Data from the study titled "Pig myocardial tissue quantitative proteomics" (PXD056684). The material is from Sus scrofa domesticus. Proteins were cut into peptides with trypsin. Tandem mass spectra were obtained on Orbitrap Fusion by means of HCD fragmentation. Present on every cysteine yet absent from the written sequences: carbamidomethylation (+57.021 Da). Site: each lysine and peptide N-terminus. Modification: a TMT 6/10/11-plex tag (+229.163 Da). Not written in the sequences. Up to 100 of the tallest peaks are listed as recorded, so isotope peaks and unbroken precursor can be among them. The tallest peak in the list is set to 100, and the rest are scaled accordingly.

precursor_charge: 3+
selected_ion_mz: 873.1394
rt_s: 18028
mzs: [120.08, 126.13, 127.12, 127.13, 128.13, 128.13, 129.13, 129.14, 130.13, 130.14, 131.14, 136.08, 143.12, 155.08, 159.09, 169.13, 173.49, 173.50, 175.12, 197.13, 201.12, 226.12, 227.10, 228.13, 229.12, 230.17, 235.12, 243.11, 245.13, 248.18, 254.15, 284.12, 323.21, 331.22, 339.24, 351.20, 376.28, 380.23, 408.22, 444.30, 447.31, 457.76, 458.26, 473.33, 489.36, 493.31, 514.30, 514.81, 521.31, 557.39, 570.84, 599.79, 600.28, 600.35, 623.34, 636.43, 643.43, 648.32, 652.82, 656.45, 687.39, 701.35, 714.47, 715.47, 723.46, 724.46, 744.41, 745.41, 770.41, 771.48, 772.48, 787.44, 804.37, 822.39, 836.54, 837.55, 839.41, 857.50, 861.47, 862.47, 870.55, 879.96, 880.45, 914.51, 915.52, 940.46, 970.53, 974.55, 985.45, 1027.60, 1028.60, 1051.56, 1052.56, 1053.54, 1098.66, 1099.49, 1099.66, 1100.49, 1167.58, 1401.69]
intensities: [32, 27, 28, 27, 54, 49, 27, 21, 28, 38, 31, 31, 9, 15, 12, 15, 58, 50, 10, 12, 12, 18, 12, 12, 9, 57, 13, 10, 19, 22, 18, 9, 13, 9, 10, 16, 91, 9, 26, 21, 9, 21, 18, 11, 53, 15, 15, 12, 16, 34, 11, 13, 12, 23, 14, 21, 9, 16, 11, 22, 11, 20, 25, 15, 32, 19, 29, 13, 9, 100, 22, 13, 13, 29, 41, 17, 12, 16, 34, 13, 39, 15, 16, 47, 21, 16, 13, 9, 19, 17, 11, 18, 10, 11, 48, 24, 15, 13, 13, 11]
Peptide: TMADSSYNVEVQNILSFLK (99%)
Calculated monoisotopic mass: 2616.3875 Da
Precursor mass error: +3.4 ppm
Matched intensity: 38%
Cleavages seen: 10 of 18
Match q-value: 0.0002
Measured neutral mass: 2616.396 Da
Assignments: 120.08 F immonium, 126.13 tag reporter, 127.12 tag reporter, 127.13 tag reporter, 128.13 tag reporter, 128.13 tag reporter, 129.13 tag reporter, 129.14 tag reporter, 130.13 tag reporter, 130.14 tag reporter, 131.14 tag reporter, 136.08 Y immonium, 230.17 tag ion, 331.22 b1, 376.28 y1, 489.36 y2, 636.43 y3, 648.32 b4, 723.46 y4, 724.46 y4 iso1, 804.37 b6-H2O, 822.39 b6, 836.54 y5, 837.55 y5 iso1, 985.45 b7, 1099.49 b8, 1100.49 b8 iso1
Likely interfering peptide: DLSAAGIGLLAAATQSLSM(ox)PASLGR (3+, m/z 872.81): 175.12 y1, 600.35 y6, 687.39 b5, 744.41 b6, 857.50 b7, 914.51 b8, 1027.60 b9